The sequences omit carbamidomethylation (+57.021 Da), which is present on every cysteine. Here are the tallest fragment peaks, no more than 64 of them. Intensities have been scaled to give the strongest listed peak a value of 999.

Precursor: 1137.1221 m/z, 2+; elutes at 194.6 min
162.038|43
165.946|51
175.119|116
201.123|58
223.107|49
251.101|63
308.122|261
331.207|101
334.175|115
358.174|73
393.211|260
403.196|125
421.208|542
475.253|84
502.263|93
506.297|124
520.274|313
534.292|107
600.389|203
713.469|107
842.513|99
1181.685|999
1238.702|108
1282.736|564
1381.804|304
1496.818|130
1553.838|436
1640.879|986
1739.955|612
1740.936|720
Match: ISYGIVSGDVTPIEEIGLVGVR (prob. 99%)
PTMs: none | Formula: C102H169N25O33 | Theoretical neutral mass: 2272.2315 Da | Precursor neutral mass: 2272.230 Da | Specificity: one end was not made by the enzyme
Peaks accounted for: 1181.685 y11, 1640.879 y16, 1739.955 y17, 1282.736 y12, 421.208 b4, 1553.838 y15, 1381.804 y13, 308.122 internal-SYG, 393.211 a4, 600.389 y6, 1496.818 y14, 403.196 b4-H2O, 506.297 a5, 175.119 y1, 334.175 internal-YGI, 713.469 y7, 534.292 b5, 331.207 y3, 842.513 y8, 251.101 internal-SY, 201.123 b2, 223.107 internal-SY-CO

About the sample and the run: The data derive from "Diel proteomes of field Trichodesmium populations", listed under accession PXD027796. Experimental condition: organism: Trichodesmium; material: colonies of mixed morphology; setting: open ocean surface, subtropical Atlantic; extract: SDS protein extract, tryptic digest. The proteins underwent trypsin digestion. MS instrument: Q Exactive HF.